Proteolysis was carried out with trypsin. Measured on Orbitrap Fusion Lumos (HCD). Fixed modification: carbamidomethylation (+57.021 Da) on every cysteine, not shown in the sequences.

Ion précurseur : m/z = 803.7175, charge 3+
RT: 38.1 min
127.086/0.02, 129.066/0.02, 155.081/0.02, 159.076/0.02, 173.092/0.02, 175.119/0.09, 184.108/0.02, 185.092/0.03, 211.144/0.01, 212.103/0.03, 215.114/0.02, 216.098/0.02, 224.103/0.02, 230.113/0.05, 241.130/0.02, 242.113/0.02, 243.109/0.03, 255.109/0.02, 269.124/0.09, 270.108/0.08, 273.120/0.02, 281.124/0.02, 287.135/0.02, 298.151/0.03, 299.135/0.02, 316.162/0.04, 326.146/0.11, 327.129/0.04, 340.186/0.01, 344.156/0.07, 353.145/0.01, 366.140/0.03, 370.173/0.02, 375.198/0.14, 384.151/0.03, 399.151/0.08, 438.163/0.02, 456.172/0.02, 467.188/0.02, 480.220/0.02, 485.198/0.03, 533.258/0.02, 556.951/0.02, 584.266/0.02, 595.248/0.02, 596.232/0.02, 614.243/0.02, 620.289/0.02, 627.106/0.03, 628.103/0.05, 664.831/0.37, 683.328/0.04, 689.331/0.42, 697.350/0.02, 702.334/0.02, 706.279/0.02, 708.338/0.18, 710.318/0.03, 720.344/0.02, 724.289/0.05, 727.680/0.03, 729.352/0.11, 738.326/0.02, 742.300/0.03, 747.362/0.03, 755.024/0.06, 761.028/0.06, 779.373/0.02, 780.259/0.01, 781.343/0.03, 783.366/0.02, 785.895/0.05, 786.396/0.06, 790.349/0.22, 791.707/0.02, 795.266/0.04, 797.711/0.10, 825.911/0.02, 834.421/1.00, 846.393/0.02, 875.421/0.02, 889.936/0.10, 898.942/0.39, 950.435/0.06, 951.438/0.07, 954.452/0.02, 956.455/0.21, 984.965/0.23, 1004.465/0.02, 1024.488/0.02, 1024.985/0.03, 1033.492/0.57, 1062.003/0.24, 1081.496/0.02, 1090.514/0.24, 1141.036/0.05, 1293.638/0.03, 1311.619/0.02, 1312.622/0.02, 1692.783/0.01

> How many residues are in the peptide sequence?
The peptide is 24 residues long.

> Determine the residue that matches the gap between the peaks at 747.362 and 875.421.
Observed difference: 128.059. Matching residue: glutamine (Q). Residue mass: 128.059.

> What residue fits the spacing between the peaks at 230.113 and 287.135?
The gap amounts to 57.022; the matching residue is glycine (G) at residue mass 57.021.

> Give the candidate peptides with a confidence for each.
GATGGPGDEPLEPAREQGSLDAER, very strong

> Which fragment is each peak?
834.421 y15²⁺ | 1033.492 y19²⁺ | 898.942 y16²⁺ | 664.831 y12²⁺ | 1062.003 y20²⁺ | 1090.514 y21²⁺ | 984.965 y18²⁺ | 956.455 y17²⁺ | 375.198 y3 | 326.146 b5-H2O | 729.352 y13²⁺ | 889.936 y16-H2O²⁺ | 797.711 prec-H2O³⁺ | 175.119 y1 | 269.124 b4-H2O | 399.151 int PGDE | 270.108 int PGD | 344.156 b5 | 786.396 y14²⁺ M+1 | 761.028 y22³⁺ | 724.289 b9-H2O | 230.113 b3 | 785.895 y14²⁺ | 1141.036 y22²⁺ | 316.162 a5 | 327.129 int GPGD | 212.103 b3-H2O | 1024.985 y19-NH3²⁺ | 742.300 b9 | 747.362 y7 | 875.421 y8 | 129.066 b2 | 825.911 y15-NH3²⁺ | 480.220 b7-H2O | 255.109 int QGS-H2O | 1024.488 y19-H2O²⁺ | 216.098 int TGG | 127.086 int GP-CO | 1004.465 y9 | 155.081 int GP | 273.120 int QGS | 595.248 b8-H2O | 159.076 int TG | 720.344 y13-H2O²⁺ | 1312.622 y12-NH3 M+1 | 287.135 b4 | 173.092 int AT | 1311.619 y12-NH3 | 340.186 int EPL | 211.144 int PL